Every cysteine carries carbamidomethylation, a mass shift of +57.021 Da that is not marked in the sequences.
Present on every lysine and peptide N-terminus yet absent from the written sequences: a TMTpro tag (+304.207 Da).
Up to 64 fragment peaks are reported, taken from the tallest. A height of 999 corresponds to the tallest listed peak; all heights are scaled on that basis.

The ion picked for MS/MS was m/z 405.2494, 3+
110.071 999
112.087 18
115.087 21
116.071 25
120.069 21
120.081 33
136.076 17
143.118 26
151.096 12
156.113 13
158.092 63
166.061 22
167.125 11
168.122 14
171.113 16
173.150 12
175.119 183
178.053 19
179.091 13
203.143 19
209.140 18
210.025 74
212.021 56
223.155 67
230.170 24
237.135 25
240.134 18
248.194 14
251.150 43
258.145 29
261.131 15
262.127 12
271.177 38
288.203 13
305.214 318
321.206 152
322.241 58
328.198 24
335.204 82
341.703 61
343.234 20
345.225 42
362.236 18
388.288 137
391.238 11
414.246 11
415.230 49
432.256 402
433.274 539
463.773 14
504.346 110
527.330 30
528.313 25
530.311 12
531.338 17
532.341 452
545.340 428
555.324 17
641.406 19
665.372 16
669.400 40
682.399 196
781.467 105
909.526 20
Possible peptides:
1. QVHISGIR - 99%
Chemical formula: C47[13C]7H93N15[15N]2O14
Calculated monoisotopic mass: 1212.7263 Da
Precursor mass error: +0.0 ppm
Share of listed intensity explained: 83%
Bond coverage: 7 of 7
Taxon: Mus musculus
Observed mass: 1212.726 Da
Labelled peaks:
110.071 999 imm(H)
112.087 18 imm(R-NH3)
115.087 21 unassigned
116.071 25 unassigned
120.069 21 unassigned
120.081 33 unassigned
136.076 17 unassigned
143.118 26 int GI-CO
151.096 12 unassigned
156.113 13 unassigned
158.092 63 y1-NH3
166.061 22 unassigned
167.125 11 unassigned
168.122 14 unassigned
171.113 16 int GI
173.150 12 unassigned
175.119 183 y1
178.053 19 unassigned
179.091 13 unassigned
203.143 19 unassigned
209.140 18 int VH-CO
210.025 74 unassigned
212.021 56 unassigned
223.155 67 int HI-CO
230.170 24 unassigned
237.135 25 int VH
240.134 18 int ISG-H2O
248.194 14 unassigned
251.150 43 int HI
258.145 29 int ISG
261.131 15 unassigned
262.127 12 unassigned
271.177 38 y2-NH3
288.203 13 y2
305.214 318 tag ion
321.206 152 unassigned
322.241 58 unassigned
328.198 24 y3-NH3
335.204 82 b3++
341.703 61 y6++
343.234 20 unassigned
345.225 42 y3
362.236 18 unassigned
388.288 137 unassigned
391.238 11 y7++
414.246 11 y4-H2O
415.230 49 y4-NH3
432.256 402 y4
433.274 539 b1
463.773 14 b6++
504.346 110 a2
527.330 30 y5-H2O
528.313 25 y5-NH3
530.311 12 unassigned
531.338 17 unassigned
532.341 452 b2
545.340 428 y5
555.324 17 unassigned
641.406 19 a3
665.372 16 y6-NH3
669.400 40 b3
682.399 196 y6
781.467 105 y7
909.526 20 unassigned

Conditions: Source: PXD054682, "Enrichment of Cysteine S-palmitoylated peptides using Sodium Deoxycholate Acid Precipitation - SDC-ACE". The study covers Acyrthosiphon pisum and Mus musculus. Experimental condition: material: tissue membrane protein fraction (pooled TMT mix of six tissues); tmt channels: kidney, heart, brain, liver, brown adipose tissue, white adipose tissue (2 replicates each), tissue mixture; extract: SDC-ACE enriched de-palmitoylated peptides; method: TMTpro labelling, high pH RP fractionation, Orbitrap Exploris 480, HCD; fraction: high pH fraction 04. Cleavage enzyme: trypsin. Fragmentation = HCD.